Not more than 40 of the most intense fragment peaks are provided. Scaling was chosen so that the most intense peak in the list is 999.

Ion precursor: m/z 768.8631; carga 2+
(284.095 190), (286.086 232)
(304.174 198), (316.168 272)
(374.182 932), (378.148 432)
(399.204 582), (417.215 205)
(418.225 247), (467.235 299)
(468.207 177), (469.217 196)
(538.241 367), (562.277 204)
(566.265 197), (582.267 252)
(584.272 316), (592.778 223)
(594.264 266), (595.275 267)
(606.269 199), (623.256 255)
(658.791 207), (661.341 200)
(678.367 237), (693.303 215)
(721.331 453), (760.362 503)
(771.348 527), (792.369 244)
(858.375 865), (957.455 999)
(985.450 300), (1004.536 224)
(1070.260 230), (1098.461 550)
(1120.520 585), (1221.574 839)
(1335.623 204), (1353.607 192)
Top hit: AIMTYVSSFYHAF
Chance of being right: 99%
Also possible: none found
PTMs: none
Molecular formula: C74H101N15O19S
Backbone bonds with an ion: 6 of 12
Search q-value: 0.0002
Measured neutral mass: 1535.712 Da
Termini: one end was not made by the enzyme
Fragment annotation:
b3: 316.168
y3: 374.182
b4-H2O: 399.204
b4: 417.215
b5-H2O: 562.277
b6-H2O: 661.341
parent-NH3++: 760.362
y6: 771.348
y7: 858.375
y8: 957.455
y9: 1120.520
y10: 1221.574
b12-H2O: 1353.607

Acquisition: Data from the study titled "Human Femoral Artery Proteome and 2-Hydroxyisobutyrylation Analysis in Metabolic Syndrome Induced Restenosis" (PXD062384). Organism(s): Homo sapiens. The sample was digested using trypsin. MS used: timsTOF Pro. The peak lists were processed by MaxQuant, which moves fragments of known charge to their 1+ m/z.